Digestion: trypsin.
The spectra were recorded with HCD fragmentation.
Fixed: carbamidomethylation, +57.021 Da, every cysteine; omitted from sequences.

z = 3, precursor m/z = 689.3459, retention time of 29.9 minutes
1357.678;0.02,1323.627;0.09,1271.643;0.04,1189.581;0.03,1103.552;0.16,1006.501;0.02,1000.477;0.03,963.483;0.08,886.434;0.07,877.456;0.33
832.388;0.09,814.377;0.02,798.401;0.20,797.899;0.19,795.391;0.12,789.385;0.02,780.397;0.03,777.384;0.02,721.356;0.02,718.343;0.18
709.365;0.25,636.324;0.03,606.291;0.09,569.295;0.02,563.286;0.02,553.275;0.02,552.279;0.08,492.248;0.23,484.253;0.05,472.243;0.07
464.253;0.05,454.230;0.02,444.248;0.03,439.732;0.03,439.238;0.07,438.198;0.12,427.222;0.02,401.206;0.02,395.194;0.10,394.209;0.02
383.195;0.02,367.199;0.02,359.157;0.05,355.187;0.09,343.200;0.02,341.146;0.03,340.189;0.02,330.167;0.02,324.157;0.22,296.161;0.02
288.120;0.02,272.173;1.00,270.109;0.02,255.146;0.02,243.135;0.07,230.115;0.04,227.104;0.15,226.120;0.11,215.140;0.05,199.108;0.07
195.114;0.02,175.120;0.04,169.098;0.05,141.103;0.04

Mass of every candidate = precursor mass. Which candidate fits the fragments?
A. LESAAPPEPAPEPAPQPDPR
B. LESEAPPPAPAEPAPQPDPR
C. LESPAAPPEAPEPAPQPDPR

LESAAPPEPAPEPAPQPDPR, labeled A. Matched b and y ions: 22 for A, 13 for B and 18 for C.

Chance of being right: 0.99
Peak identities: int AP-CO = 141.10; int AP = 169.10; y1 = 175.12; int PP = 195.11; int PE-CO = 199.11; a2 = 215.14; int PQ = 226.12; int PE = 227.10; int SAA = 230.12; b2 = 243.14; y2-NH3 = 255.15; int ESA-H2O = 270.11; y2 = 272.17; int ESA = 288.12; int PPE = 324.16; b3 = 330.17; int QPD = 341.15; y6(2+) = 355.19; int ESAA = 359.16; b4-H2O = 383.20; int PAPQ = 394.21; int APPE = 395.19; b4 = 401.21; int PQPD = 438.20; a5 = 444.25; b5-H2O = 454.23; b5 = 472.24; y4 = 484.25; int PPEPA = 492.25; y10(2+) = 552.28; int PAPEPA = 563.29; b6 = 569.30; int PAPQPD = 606.29; y12(2+) = 636.32; y6 = 709.37; b8-H2O = 777.38; y7 = 780.40; y15-NH3(2+) = 789.39; b8 = 795.39; y15(2+) = 797.90; y15(2+) M+1 = 798.40; y8 = 877.46; b10 = 963.48; y9 = 1006.50; y10 = 1103.55; b12 = 1189.58; y12 = 1271.64; b14 = 1357.68